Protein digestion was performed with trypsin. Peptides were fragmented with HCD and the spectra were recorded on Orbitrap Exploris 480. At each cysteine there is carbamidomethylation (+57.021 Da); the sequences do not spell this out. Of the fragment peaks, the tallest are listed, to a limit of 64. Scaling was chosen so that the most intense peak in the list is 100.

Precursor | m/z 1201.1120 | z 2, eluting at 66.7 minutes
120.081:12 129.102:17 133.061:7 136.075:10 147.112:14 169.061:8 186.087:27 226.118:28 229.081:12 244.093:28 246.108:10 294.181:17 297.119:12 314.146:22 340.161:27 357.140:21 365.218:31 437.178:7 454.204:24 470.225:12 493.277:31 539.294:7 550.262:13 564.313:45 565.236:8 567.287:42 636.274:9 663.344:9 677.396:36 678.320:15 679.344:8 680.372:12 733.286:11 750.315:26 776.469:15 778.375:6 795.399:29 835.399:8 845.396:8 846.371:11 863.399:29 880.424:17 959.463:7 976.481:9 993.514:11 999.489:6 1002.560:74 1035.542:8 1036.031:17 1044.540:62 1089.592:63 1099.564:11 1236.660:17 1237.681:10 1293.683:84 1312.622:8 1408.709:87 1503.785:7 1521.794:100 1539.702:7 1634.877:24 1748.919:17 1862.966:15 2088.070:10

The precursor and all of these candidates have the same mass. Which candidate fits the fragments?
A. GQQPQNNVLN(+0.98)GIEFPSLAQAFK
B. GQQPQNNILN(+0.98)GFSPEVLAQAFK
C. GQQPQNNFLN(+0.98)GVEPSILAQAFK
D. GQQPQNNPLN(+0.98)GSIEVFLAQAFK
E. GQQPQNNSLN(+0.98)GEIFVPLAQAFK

GQQPQNNILN(+0.98)GFSPEVLAQAFK (B).

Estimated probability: 0.99
Matched peaks:
  147.112 y1
  294.181 y2
  365.218 y3
  493.277 y4
  564.313 y5
  677.396 y6
  776.469 y7
  1002.560 y9
  1089.592 y10
  1236.660 y11
  1293.683 y12
  1408.709 y13
  1521.794 y14
  1634.877 y15
  1748.919 y16
  1862.966 y17
  2088.070 y19
  1044.540 y19++
  186.087 b2
  314.146 b3
  880.424 b8
  993.514 b9
  1312.622 b12
  129.102 y1-H2O
  1503.785 y14-H2O
  1035.542 y19-H2O++
  1036.031 y19-NH3++
  1099.564 y20-H2O++
  169.061 b2-NH3
  297.119 b3-NH3
  636.274 b6-NH3
  750.315 b7-NH3
  863.399 b8-NH3
  976.481 b9-NH3
  226.118 int QP
  340.161 int PQN
  454.204 int PQNN
  567.287 int PQNNI
  680.372 int PQNNIL
  120.081 F immonium